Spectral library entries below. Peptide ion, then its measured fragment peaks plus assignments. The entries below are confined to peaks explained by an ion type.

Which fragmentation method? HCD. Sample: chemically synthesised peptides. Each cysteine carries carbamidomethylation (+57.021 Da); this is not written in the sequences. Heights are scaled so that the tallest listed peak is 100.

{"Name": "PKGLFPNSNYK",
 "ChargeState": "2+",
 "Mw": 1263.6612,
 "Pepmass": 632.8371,
 "ms2": {"129.102": [62, "y1-H2O"],"136.076": [5, "imm. Y"],"147.113": [9, "y1"],"226.155": [49, "b2"],"283.175": [6, "b3"],"310.175": [5, "y2"],"316.127": [3, "internal-NSN"],"368.266": [9, "a4"],"396.260": [16, "b4"],"424.220": [4, "y3"],"446.275": [6, "internal-KGLF"],"511.251": [5, "y4"],"515.334": [9, "a5"],"543.329": [29, "b5"],"584.311": [56, "y10²⁺"],"625.295": [4, "y5"],"705.314": [6, "y6-NH3"],"722.346": [76, "y6"],"869.415": [50, "y7"],"955.492": [5, "b9"],"982.493": [9, "y8"],"1022.493": [4, "y9-NH3"],"1039.520": [100, "y9"],"1167.620": [6, "y10"]}}
P(correct): 0.99

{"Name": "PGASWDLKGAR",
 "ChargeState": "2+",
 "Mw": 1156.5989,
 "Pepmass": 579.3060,
 "ms2": {"127.086": [4, "a2"],"155.082": [38, "b2"],"175.119": [15, "y1"],"198.123": [8, "a3"],"226.119": [60, "b3"],"246.156": [4, "y2"],"285.156": [8, "a4"],"295.140": [21, "b4-H2O"],"303.177": [45, "y3"],"313.151": [34, "b4"],"423.235": [8, "y7²⁺"],"431.273": [25, "y4"],"466.751": [26, "y8²⁺"],"471.233": [15, "a5"],"481.219": [10, "b5-H2O"],"493.264": [4, "y9-H2O²⁺"],"499.230": [14, "b5"],"502.270": [64, "y9²⁺"],"521.778": [4, "y10-H2O²⁺"],"530.780": [100, "y10²⁺"],"544.357": [63, "y5"],"570.302": [99, "precursor-H2O²⁺"],"596.245": [7, "b6-H2O"],"614.255": [40, "b6"],"659.384": [69, "y6"],"727.339": [8, "b7"],"845.463": [60, "y7"],"855.433": [17, "b8"],"914.483": [6, "y8-H2O"],"932.495": [65, "y8"],"983.502": [10, "b10"],"1003.533": [29, "y9"],"1060.553": [52, "y10"]}}
P(correct): 0.99

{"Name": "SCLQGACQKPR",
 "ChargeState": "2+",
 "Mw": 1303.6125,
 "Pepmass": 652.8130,
 "ms2": {"175.119": [22, "y1"],"220.076": [14, "a2"],"242.150": [7, "internal-LQ"],"248.070": [82, "b2"],"272.172": [37, "y2"],"361.155": [20, "b3"],"408.717": [6, "y7²⁺"],"464.230": [16, "y8-NH3²⁺"],"472.744": [6, "y8²⁺"],"528.325": [7, "y4"],"529.282": [25, "y9²⁺"],"546.233": [5, "b5"],"600.791": [6, "y10-NH3²⁺"],"609.306": [9, "y10²⁺"],"688.364": [16, "y5"],"759.396": [15, "y6"],"799.393": [5, "y7-NH3"],"816.414": [100, "y7"],"927.460": [19, "y8-NH3"],"944.478": [67, "y8"],"1040.527": [5, "y9-NH3"],"1057.556": [43, "y9"]}}
P(correct): 0.99